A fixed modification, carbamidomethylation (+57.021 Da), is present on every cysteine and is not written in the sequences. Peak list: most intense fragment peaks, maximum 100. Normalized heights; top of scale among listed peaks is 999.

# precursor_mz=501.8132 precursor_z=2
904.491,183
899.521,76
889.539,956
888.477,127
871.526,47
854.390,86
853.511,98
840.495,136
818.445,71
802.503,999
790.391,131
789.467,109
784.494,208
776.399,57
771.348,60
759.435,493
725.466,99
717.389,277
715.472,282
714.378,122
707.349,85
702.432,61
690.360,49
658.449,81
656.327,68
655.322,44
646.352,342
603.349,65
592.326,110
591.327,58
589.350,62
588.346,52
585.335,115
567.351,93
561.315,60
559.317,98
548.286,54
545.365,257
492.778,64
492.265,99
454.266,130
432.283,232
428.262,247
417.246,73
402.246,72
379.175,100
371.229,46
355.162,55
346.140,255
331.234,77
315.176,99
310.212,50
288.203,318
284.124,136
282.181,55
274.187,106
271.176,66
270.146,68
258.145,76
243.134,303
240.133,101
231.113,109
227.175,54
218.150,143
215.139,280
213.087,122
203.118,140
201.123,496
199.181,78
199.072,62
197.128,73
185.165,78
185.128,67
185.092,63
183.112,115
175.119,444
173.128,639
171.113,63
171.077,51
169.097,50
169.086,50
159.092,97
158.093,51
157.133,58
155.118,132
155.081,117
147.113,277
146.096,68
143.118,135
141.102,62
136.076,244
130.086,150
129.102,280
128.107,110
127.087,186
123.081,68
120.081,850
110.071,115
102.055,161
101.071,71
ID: LSSGLLTIAK, 0.99
PTMs: none
Elemental formula: C45H83N11O14
Precursor mass error: -0.2 ppm
Explained intensity: 35%
Bonds covered: 9 of 9
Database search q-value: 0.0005
Measured neutral mass: 1001.612 Da
Fragment matches:
147.113	y1
218.150	y2
331.234	y3
432.283	y4
545.365	y5
658.449	y6
715.472	y7
802.503	y8
889.539	y9
201.123	b2
129.102	y1-H2O
130.086	y1-NH3
784.494	y8-H2O
871.526	y9-H2O
183.112	b2-H2O
270.146	b3-H2O
173.128	a2
240.133	int SGL-H2O
258.145	int SGL
371.229	int SGLL

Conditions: This one is from Nicotiana benthamiana. Recorded for this sample: material: leaf nuclear fractions and isolated Cajal bodies; extract: fluorescence-activated sorted nuclei and particles, crosslink reversed; method: label-free, Orbitrap Exploris 480, top20 HCD; pooled peak list. Protease used: trypsin. Peaks come from MaxQuant's processed lists, in which most multiply charged fragments are given as 1+.